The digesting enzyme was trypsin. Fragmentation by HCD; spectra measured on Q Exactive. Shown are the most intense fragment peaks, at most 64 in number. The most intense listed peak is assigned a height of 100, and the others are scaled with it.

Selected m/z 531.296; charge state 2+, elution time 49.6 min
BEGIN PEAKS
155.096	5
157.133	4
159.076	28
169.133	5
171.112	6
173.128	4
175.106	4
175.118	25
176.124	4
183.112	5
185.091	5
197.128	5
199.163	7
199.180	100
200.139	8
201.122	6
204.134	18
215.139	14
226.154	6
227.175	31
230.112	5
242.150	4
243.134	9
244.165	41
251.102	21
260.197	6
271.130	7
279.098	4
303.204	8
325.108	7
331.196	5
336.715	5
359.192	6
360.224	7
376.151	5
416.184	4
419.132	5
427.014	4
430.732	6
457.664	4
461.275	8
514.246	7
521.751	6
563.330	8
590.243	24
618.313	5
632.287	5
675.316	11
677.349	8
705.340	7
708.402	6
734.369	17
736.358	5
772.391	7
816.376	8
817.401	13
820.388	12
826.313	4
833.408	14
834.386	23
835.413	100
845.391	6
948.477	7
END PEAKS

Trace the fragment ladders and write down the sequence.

Precursor neutral mass is 1060.577 Da (m/z 531.296, charge state 2+).

The y series goes from the C-terminus, and its starting value is water plus a proton (19.018):
y2 204.134: +185.116 = perhaps G + K (order unknown)
y3 303.204: +99.070 = V
y4 360.224: +57.020 = G
y5 461.275: +101.051 = T
y7 677.349: +216.074 = perhaps D + T, or E + S (order unknown)
y8 734.369: +57.020 = G
y9 835.413: +101.044 = T
Gap between the last y ion and the whole peptide (MH+): 226.17 = maybe L/I + L/I

These singly charged ions give only part of the sequence: <gap 226.17>TG<gap 216.074>TGV<gap 185.116>.

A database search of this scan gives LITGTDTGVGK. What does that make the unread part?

- LI: calculated 226.168, observed 226.17
- TD: calculated 216.075, observed 216.074
- GK: calculated 185.116, observed 185.116
Peptide mass: 1060.576 Da (calculated).

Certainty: 0.99
Peak annotations:
- a2+, 199.180
- y9+, 835.413
- b2+, 227.175
- internal TG, 159.076
- y2+, 204.134
- y8+, 734.369
- internal IT, 215.139
- y9-H2O+, 817.401
- y5+, 461.275
- y7+, 677.349
- y3+, 303.204
- y4+, 360.224
- internal IT-H2O, 197.128